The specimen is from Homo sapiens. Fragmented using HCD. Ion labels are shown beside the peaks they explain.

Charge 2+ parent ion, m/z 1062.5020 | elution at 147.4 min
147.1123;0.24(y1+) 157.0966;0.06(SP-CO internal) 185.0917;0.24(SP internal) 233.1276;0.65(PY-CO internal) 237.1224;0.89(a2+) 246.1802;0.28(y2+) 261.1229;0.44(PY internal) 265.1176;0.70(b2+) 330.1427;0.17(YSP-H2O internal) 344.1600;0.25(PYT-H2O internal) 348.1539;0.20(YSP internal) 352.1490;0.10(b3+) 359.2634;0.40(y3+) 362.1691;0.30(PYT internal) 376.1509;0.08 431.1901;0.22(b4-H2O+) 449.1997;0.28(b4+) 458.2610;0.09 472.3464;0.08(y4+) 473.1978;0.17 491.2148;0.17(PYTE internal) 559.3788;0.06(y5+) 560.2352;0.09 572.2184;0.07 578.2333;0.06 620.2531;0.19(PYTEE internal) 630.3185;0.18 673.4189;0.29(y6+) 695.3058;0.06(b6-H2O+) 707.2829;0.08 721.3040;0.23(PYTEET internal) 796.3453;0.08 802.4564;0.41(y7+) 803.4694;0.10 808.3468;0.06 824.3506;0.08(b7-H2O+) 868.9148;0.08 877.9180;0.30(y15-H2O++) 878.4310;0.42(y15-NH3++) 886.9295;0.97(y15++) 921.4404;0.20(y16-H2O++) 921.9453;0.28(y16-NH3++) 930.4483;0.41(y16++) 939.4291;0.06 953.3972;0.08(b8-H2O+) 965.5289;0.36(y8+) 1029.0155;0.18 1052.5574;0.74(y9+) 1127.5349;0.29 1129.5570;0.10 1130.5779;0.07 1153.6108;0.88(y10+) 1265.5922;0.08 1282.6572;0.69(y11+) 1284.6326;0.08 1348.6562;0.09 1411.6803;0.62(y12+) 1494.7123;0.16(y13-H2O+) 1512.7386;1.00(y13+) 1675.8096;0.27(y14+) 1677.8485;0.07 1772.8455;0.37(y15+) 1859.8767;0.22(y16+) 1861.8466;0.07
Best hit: TYSPYTEETSYENSLLVK (prob. 0.99)
Error: -2.4 ppm | Bonds covered: 16 of 17 | Source protein: Origin recognition complex subunit 2 (ORC2, Q13416) | Protein positions: 450-467 | Organism: Homo sapiens | Neutral mass: 2122.989 Da | Order taken from the database: T1-Y2